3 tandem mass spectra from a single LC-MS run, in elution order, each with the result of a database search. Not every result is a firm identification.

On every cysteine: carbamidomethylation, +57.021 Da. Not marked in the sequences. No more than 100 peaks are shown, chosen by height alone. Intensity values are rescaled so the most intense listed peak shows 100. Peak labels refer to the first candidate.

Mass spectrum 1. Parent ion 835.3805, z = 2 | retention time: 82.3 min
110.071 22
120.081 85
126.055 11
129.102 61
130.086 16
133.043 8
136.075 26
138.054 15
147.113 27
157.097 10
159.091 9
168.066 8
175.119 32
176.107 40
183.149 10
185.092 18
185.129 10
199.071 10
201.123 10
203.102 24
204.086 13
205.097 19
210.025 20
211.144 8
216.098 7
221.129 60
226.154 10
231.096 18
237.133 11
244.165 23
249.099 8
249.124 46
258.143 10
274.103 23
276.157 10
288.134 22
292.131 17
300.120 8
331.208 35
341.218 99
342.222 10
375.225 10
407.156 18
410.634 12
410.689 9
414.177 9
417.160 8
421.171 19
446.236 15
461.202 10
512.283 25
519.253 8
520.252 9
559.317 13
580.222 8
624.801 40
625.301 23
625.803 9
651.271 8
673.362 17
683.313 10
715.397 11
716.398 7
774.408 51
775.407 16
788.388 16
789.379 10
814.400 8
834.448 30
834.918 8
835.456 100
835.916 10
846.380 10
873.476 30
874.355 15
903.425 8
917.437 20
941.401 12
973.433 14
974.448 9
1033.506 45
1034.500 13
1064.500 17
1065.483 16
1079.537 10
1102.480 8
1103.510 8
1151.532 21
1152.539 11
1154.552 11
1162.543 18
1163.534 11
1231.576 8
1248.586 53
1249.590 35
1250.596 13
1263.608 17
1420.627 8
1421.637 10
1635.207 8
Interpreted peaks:
147.113  y(1)
276.157  y(2)
375.225  y(3)
512.283  y(4)
788.388  y(6)
917.437  y(7)
1064.500  y(8)
1151.532  y(9)
1248.586  y(10)
624.801  y(10)++
1420.627  y(12)
249.124  b(2)
421.171  b(4)
129.102  y(1)-H2O
130.086  y(1)-NH3
258.143  y(2)-H2O
1231.576  y(10)-NH3
288.134  b(3)-H2O
221.129  a(2)
274.103  internal-TGD
300.120  internal-DPS
414.177  internal-FEH
461.202  internal-PSFE
110.071  imm. H
120.081  imm. F
625.301  y(10)++ iso1
625.803  y(10)++ iso2
1152.539  y(9) iso1
1249.590  y(10) iso1
1250.596  y(10) iso2
1421.637  y(12) iso1
Peptide matches:
#1 FTGDPSFEFEHVEK at M+1 [almost certain, 99%]
Mods: none
Molecular formula: C77H105N17O25
Theoretical neutral mass: 1667.7468 Da
Intensity explained: 39%
Backbone bonds with an ion: 10 of 13
Source protein: Radial spoke head protein 9 homolog (DPMN_097454, A0A9D4R6D7)
Residues: 103-116
Stretches of unproven order: F1-T2, G3-D4, F9-E10

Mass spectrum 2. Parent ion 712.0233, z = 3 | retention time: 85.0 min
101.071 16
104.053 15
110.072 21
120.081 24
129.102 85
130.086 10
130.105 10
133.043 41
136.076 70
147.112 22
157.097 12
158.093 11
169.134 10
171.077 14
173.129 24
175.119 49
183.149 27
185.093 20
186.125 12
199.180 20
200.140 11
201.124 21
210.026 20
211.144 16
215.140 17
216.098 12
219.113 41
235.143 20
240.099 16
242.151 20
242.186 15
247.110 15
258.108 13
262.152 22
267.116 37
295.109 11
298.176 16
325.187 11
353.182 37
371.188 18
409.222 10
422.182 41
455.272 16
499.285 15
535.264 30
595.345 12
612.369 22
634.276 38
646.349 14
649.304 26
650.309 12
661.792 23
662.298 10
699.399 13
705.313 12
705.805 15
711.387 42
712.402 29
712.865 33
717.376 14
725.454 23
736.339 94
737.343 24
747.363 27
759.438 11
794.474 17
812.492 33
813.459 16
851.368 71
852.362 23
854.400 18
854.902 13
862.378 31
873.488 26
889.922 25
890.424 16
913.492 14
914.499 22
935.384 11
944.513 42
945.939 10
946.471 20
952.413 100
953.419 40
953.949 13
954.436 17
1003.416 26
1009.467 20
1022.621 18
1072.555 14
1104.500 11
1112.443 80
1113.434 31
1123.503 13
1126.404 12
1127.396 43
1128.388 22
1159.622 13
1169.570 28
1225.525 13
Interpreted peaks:
175.119  y(1)
262.152  y(2)
422.182  y(3)
535.264  y(4)
649.304  y(5)
736.339  y(6)
851.368  y(7)
952.413  y(8)
1112.443  y(9)
1225.525  y(10)
661.792  y(11)++
705.313  y(12)++
242.186  b(2)
499.285  b(4)
612.369  b(5)
725.454  b(6)
812.492  b(7)
455.272  b(8)++
1022.621  b(9)
158.093  y(1)-NH3
935.384  y(8)-NH3
595.345  b(5)-NH3
298.176  b(5)-NH3++
794.474  b(7)-H2O
101.071  imm. Q
133.043  imm. C(cam)
650.309  y(5) iso1
662.298  y(11)++ iso1
737.343  y(6) iso1
953.419  y(8) iso1
Peptide matches:
#1 VK[Methyl]EQLISPLCTDSNLCSR [about even, 45%]
#2 VKE[Methyl]QLISPLCTDSNLCSR [about even, 40%]
Source protein: Uncharacterized protein (DPMN_184266, A0A9D4I679)
Residues: 3350-3367

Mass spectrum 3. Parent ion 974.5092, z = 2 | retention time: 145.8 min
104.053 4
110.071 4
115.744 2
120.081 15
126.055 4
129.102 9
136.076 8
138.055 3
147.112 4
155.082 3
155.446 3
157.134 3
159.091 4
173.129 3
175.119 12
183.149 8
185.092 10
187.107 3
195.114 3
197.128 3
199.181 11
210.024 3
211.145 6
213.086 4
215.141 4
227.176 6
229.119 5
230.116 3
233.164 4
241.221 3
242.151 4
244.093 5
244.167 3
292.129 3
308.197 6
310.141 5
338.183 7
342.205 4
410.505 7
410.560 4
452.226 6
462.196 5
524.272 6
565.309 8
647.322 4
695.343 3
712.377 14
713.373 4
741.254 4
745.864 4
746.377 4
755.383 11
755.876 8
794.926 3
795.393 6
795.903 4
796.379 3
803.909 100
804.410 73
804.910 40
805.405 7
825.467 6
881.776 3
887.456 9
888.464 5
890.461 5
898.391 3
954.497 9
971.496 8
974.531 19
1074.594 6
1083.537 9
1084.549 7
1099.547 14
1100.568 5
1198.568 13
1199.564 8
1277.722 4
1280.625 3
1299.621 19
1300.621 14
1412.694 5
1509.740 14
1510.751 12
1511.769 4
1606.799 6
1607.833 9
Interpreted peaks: no assignments
Peptide matches: none found

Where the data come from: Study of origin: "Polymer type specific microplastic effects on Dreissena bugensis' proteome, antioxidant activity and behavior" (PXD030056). Sample organism: Dreissena rostriformis bugensis. Experimental condition: material: digestive gland. The proteins had been digested by trypsin. Instrument | Q Exactive HF-X.